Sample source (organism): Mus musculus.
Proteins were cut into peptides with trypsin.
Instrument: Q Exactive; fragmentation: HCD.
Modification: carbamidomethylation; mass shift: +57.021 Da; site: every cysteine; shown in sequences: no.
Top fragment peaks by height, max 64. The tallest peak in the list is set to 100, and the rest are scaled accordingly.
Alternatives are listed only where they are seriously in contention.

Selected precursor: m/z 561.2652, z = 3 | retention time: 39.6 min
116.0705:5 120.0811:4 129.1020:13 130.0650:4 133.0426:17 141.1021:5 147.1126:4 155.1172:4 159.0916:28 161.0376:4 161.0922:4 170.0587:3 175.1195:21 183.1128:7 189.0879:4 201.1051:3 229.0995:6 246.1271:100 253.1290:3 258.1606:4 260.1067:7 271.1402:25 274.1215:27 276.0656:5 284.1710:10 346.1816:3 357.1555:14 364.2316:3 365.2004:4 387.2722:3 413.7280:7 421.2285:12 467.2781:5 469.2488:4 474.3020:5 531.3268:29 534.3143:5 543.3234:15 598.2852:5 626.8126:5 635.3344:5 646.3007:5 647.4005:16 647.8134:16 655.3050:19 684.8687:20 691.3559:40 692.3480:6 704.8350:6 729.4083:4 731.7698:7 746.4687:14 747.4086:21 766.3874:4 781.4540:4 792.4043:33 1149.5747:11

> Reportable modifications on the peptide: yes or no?
Yes. Reportable: a diglycine remnant of ubiquitin on K6.

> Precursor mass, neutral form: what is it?
With 1.00728 as the proton mass, (m/z − 1.00728) × 3 = 1680.774 Da.

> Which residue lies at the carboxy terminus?
Arginine [R].

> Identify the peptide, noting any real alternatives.
CIVCDK(gg)TCGSVLR
Confidence: 99%
Alternative assignments: none close

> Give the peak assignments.
a1 at 133.0426, y1 at 175.1195, a2 at 246.1271, internal-VC at 260.1067, b2 at 274.1215, internal-CD at 276.0656, y6 2+ at 346.1816, y3 at 387.2722, y4 at 474.3020, y5 at 531.3268, y10-H2O 2+ at 646.3007, y10 2+ at 655.3050, y6 at 691.3559, y11 2+ at 704.8350, y7 at 792.4043, y9 at 1149.5747